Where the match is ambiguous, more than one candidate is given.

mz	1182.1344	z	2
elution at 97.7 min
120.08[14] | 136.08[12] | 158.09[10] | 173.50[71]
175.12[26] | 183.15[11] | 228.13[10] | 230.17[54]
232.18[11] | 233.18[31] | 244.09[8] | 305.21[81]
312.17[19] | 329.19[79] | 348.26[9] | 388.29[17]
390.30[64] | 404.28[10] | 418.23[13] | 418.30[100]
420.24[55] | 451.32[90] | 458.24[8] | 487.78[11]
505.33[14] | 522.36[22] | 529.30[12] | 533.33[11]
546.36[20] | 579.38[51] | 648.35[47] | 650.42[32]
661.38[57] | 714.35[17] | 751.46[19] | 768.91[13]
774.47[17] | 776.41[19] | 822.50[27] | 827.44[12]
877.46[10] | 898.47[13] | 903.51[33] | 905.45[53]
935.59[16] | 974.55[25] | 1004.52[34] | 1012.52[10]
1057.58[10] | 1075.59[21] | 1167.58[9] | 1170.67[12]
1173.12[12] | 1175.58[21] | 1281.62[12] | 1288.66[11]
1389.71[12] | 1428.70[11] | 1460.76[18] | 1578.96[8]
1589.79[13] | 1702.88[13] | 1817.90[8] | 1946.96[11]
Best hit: [TMTpro]-IQDLEATLYNALQQEPGR - confident
Elemental formula: C97[13C]7H168N26[15N]2O34; Theoretical neutral mass: 2362.2453 Da; Intensity explained: 48%; Bond coverage: 15 of 17; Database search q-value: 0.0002; Protein match: Janus kinase and microtubule interacting protein 1 (Jakmip1, A0A8L2Q2V8); Protein positions: 731-748; Residues the ladder does not order: P16-G17
Explained peaks: imm(Y) (136.08); y1-NH3+ (158.09); y1+ (175.12); internal-QD (244.09); intact tag (305.21); y3-NH3+ (312.17); y3+ (329.19); a1+ (390.30); b1+ (418.30); y4+ (458.24); b2+ (546.36); b3+ (661.38); y6+ (714.35); b4+ (774.47); y7+ (827.44); y8+ (898.47); b5+ (903.51); b6+ (974.55); y9+ (1012.52); b7-H2O+ (1057.58); b7+ (1075.59); b8-H2O+ (1170.67); p-H2O++ (1173.12); y10+ (1175.58); y11+ (1288.66); y12+ (1389.71); y13+ (1460.76); y14+ (1589.79); y15+ (1702.88); y16+ (1817.90)

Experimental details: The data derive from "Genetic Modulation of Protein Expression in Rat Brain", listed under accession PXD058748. The sample is from Rattus norvegicus. Experimental condition: material: whole brain. The digestion used trypsin. The fragmentation method was HCD, and the measurements were made on Orbitrap Fusion.